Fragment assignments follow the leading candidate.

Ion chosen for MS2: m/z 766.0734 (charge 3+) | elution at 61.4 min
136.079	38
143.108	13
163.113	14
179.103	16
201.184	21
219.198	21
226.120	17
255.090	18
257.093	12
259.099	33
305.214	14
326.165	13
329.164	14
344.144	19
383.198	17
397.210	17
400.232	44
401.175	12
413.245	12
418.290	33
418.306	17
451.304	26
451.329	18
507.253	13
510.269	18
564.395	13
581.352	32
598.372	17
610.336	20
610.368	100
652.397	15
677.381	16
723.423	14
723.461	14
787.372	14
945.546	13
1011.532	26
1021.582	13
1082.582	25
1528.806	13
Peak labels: 305.214 (cleaved tag), 383.198 (y3-NH3), 400.232 (y3), 418.290 (b1), 581.352 (b2), 610.368 (y5), 652.397 (b3), 723.461 (y6), 1011.532 (b6), 1082.582 (b7)
Peptide call: [+304.2054]-IYALMDAVDNYIPIPQR
Confidence in the match: 99%
Mods: an iTRAQ 8-plex tag on the N-terminus
Molecular formula: C98[13C]7H166N25[15N]O29S
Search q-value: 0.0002
Measured neutral mass: 2295.198 Da

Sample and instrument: Sampled organism(s): Arachis hypogaea. Experimental condition: run type: fraction series; material: shell; extract: high-pH reversed-phase peptide fraction; itraq channels: mixed treatment conditions. The digest was prepared with trypsin. Mass spectrometer used: TripleTOF 5600.